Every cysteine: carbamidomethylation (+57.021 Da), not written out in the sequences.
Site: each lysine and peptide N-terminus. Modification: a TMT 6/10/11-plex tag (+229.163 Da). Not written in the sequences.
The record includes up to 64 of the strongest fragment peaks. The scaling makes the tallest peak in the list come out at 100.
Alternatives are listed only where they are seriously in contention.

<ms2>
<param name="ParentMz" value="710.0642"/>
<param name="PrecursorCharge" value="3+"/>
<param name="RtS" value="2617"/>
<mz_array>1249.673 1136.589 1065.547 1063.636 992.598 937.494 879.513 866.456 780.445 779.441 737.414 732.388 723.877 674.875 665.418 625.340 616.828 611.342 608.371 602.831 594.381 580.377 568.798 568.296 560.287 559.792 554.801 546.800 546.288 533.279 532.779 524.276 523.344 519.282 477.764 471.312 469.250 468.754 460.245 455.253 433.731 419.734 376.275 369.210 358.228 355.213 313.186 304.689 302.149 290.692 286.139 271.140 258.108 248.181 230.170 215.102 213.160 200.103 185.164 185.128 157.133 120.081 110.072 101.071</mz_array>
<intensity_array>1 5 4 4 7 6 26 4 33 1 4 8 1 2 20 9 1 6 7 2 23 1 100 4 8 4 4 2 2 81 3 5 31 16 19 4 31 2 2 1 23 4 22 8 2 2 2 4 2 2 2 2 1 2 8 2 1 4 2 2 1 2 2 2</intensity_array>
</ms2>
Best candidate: QLHEEAQAIVDAAFK
How sure: confident
Alternative assignments: nothing close
Modifications: only the fixed ones; Chemical formula: C90[13C]8H156N22[15N]2O28; Precursor mass error: -1.0 ppm; Matched intensity: 88%; Backbone bonds with an ion: 14 of 14; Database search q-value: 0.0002; Residues whose order the peaks leave open: none
Assigned peaks: 101.07 immonium Q, 110.07 immonium H, 120.08 immonium F, 157.13 int(AI-CO), 185.13 int(AI), 185.16 int(IV-CO), 200.10 int(AQ), 213.16 int(IV), 215.10 int(VD), 230.17 tag ion, 258.11 int(DAA), 271.14 int(AQA), 286.14 int(VDA), 304.69 b3^2+, 313.19 int(QAI), 358.23 b1, 369.21 b4^2+, 376.28 y1, 433.73 b5^2+, 460.25 b6-H2O^2+, 469.25 b6^2+, 471.31 b2, 523.34 y2, 524.28 b7-H2O^2+, 533.28 b7^2+, 559.79 b8-H2O^2+, 560.29 b8-NH3^2+, 568.80 b8^2+, 580.38 a3, 594.38 y3, 608.37 b3, 616.83 b9-NH3^2+, 625.34 b9^2+, 665.42 y4, 674.88 b10^2+, 723.88 b11-NH3^2+, 732.39 b11^2+, 737.41 b4, 780.45 y5, 866.46 b5, 879.51 y6, 937.49 b6, 992.60 y7, 1063.64 y8, 1065.55 b7, 1136.59 b8, 1249.67 b9

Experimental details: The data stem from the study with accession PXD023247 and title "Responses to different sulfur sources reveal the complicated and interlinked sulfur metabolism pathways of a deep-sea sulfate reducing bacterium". Origin (species): Oceanidesulfovibrio marinus. The sample: run type: fraction series; strain: CS1; material: cells. The digest was prepared with trypsin. The peptide ions were fragmented by HCD; the mass spectrometer was Q Exactive Plus.